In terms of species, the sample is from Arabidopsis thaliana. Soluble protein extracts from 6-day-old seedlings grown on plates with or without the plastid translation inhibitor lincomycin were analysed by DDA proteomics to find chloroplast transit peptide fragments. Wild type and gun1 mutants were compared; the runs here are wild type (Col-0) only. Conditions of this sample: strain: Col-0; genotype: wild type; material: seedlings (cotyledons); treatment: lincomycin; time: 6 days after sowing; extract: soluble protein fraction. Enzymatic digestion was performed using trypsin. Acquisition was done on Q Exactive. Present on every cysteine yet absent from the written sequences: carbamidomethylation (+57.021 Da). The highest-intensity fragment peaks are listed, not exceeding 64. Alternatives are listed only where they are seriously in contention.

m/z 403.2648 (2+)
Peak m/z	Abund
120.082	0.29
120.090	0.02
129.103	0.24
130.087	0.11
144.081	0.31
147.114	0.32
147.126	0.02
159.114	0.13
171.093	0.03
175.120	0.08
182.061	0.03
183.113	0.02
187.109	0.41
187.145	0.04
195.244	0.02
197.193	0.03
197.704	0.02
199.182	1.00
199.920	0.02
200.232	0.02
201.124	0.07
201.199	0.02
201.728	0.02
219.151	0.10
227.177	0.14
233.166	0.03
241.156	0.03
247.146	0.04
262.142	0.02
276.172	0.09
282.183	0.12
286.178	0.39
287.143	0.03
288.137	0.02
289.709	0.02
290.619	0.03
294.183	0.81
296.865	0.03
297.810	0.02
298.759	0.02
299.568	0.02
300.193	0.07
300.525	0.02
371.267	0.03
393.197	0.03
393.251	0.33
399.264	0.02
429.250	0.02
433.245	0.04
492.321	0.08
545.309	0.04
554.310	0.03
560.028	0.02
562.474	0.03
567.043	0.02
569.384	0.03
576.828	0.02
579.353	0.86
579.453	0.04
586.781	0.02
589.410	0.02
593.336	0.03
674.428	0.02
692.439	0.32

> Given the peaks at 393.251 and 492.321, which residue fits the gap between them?
Here the gap is 99.070, a match for valine (V) with its residue mass of 99.068.

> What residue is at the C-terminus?
Lysine [K].

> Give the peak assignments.
147.114: y1, 294.183: y2, 393.251: y3, 492.321: y4, 579.353: y5, 692.439: y6, 227.177: b2, 129.103: y1-H2O, 130.087: y1-NH3, 276.172: y2-H2O, 674.428: y6-H2O, 199.182: a2, 159.114: internal SV-CO, 183.113: internal IS-H2O, 187.109: internal SV, 201.124: internal IS, 219.151: internal VF-CO, 247.146: internal VF, 282.183: internal ISV-H2O, 286.178: internal SVV, 300.193: internal ISV, 399.264: internal ISVV, 433.245: internal SVVF, 120.082: Imm-F

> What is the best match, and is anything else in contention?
{"IISVVFK": "99%"}

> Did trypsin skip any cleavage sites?
There are none.

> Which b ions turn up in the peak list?
b2.